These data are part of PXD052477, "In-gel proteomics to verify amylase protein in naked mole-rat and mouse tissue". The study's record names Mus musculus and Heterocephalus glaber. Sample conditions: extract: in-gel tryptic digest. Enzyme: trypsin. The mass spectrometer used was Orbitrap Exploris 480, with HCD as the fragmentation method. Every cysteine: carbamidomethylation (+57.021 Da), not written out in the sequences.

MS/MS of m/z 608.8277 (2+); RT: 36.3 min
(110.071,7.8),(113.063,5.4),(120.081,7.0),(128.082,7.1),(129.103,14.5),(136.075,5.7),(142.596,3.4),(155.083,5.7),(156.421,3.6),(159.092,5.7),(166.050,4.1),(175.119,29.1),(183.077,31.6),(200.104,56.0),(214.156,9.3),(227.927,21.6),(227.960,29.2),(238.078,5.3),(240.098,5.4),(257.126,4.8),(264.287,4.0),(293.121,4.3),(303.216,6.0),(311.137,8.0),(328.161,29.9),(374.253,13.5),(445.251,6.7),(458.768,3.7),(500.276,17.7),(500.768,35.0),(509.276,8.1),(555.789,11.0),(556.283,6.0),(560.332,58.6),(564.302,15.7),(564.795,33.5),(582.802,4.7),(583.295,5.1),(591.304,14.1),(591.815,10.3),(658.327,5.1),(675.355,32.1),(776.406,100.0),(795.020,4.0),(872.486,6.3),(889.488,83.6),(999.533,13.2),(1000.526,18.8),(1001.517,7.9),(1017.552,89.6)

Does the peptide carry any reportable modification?
No modification to report.

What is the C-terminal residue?
It is arginine (R).

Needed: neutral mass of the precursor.
Taking the proton mass 1.00728 off the m/z and then multiplying by 2 gives 1215.641 Da.

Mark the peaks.
159.092 → immonium W
175.119 → y1
183.077 → b2-NH3
200.104 → b2
257.126 → internal QQ
303.216 → y2
311.137 → b3-NH3
328.161 → b3
374.253 → y3
445.251 → y7(2+)
500.276 → y8-H2O(2+)
500.768 → y8-NH3(2+)
509.276 → y8(2+)
560.332 → y4
564.302 → y9-H2O(2+)
564.795 → y9-NH3(2+)
658.327 → y5-NH3
675.355 → y5
776.406 → y6
889.488 → y7
999.533 → y8-H2O
1000.526 → y8-NH3
1017.552 → y8

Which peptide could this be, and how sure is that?
AQQLTDWAKR
Estimated confidence: 99%